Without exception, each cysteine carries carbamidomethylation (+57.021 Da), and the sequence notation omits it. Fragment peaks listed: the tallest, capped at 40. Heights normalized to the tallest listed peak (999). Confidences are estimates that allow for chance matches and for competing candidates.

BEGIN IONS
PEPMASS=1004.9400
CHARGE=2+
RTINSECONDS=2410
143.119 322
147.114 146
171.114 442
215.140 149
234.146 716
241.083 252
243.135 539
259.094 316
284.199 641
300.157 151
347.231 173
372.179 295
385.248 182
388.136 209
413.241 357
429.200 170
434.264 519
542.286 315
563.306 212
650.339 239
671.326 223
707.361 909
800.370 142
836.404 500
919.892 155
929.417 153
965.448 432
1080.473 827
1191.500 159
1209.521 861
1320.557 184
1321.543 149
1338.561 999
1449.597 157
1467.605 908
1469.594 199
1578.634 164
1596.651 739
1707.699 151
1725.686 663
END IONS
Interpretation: GIIEEEEEDEEGSESISK
Conf.: 90%
Next best: n/a
Modified residues: none | Molecular formula: C81H129N19O40 | Calculated mass: 2007.8644 Da | Error: +0.5 ppm | Bonds covered: 16 of 17 | Order not fixed by the main ion series: G1-I2
Marked peaks: 147.114 (y1), 234.146 (y2), 347.231 (y3), 434.264 (y4), 563.306 (y5), 650.339 (y6), 707.361 (y7), 836.404 (y8), 965.448 (y9), 1080.473 (y10), 1209.521 (y11), 1338.561 (y12), 1467.605 (y13), 1596.651 (y14), 1725.686 (y15), 919.892 (y16++), 171.114 (b2), 284.199 (b3), 413.241 (b4), 542.286 (b5), 671.326 (b6), 800.370 (b7), 929.417 (b8), 1191.500 (y11-H2O), 1320.557 (y12-H2O), 1321.543 (y12-NH3), 1449.597 (y13-H2O), 1578.634 (y14-H2O), 143.119 (a2), 385.248 (a4), 215.140 (internal IE-CO), 241.083 (internal EE-H2O), 243.135 (internal IE), 259.094 (internal EE), 372.179 (internal IEE), 388.136 (internal EEE)

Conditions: The material is from Homo sapiens. These are HCD spectra.